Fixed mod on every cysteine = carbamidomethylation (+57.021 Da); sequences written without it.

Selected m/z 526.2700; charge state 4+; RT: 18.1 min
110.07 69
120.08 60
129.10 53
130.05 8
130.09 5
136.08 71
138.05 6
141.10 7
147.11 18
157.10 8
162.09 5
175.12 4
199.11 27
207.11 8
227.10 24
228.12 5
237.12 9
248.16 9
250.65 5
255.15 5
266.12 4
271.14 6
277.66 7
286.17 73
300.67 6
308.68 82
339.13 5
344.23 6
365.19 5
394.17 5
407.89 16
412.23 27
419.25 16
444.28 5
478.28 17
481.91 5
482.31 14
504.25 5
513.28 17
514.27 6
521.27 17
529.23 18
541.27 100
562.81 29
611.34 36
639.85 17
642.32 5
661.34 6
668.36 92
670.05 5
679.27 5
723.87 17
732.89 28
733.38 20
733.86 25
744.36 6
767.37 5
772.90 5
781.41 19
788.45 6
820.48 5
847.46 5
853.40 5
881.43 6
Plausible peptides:
#1 RSPAEPEGGPASEGAARPLPR - very likely, 90%
Mods: none
Monoisotopic mass: 2101.0665 Da
Explained intensity: 40%
Bonds covered: 10 of 20
From protein: Macrophage colony-stimulating factor 1 (CSF1, P09603)
Residues: 450-470
Taxon: Homo sapiens
Measured neutral mass: 2101.051 Da
Residues whose order the peaks leave open: R1-A4, A11-E13, G14-R17, P18-P20
Identified fragments: 162.09 is b3-H2O++; 175.12 is y1; 255.15 is y2-NH3; 271.14 is b5++; 407.89 is y12+++; 412.23 is b4; 419.25 is y8++; 482.31 is y4; 513.28 is a5; 521.27 is y16+++; 541.27 is b5; 562.81 is y11++; 611.34 is y12++; 639.85 is y13++; 668.36 is y14++; 723.87 is y15-H2O++; 732.89 is y15++; 767.37 is b7; 772.90 is y16-NH3++; 781.41 is y16++; 820.48 is y8-NH3

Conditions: Source organism: Homo sapiens. Experimental condition: material: urine; clinical group: healthy; extract: protein fraction (ultrafiltration retentate, digested); fraction: fraction 7-9; method: LC-MS/MS, Q Exactive. Method used for fragmentation: HCD.